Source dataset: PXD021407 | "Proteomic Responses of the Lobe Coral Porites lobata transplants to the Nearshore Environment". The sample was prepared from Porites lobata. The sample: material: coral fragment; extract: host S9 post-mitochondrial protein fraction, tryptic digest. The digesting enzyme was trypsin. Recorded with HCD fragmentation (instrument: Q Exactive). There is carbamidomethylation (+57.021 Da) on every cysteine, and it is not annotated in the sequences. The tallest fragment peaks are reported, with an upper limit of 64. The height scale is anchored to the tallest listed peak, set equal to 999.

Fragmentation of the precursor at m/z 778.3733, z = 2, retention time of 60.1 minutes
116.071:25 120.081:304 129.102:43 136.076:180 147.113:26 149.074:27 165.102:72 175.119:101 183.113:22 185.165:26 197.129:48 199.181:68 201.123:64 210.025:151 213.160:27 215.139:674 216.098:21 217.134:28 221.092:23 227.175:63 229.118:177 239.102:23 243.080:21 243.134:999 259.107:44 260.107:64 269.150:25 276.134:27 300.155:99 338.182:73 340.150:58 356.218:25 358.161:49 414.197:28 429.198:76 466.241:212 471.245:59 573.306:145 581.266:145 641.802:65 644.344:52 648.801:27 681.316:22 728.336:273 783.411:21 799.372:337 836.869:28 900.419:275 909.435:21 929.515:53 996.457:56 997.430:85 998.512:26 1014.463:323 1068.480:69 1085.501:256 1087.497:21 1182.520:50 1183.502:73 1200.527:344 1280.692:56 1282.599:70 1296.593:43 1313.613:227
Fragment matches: 120.081 = Imm-F, 136.076 = Imm-Y, 175.119 = y1, 201.123 = int ID-28, 215.139 = a2, 216.098 = int NT, 229.118 = int ID, 243.134 = b2, 300.155 = int IDA, 338.182 = y2, 340.150 = int EID-18, 356.218 = b3, 358.161 = int EID, 414.197 = int IDAN, 429.198 = int EIDA, 466.241 = y3, 471.245 = b4, 581.266 = y4, 648.801 = y11-17^2, 728.336 = y5, 799.372 = y6, 900.419 = y7, 996.457 = y8-18, 997.430 = y8-17, 1014.463 = y8, 1068.480 = y9-17, 1085.501 = y9, 1182.520 = y10-18, 1183.502 = y10-17, 1200.527 = y10, 1296.593 = y11-17, 1313.613 = y11
Sequences that fit:
1. LEIDANTAFDQYR 99%
Mods: none; Formula: C68H102N18O24; Matched intensity: 80%; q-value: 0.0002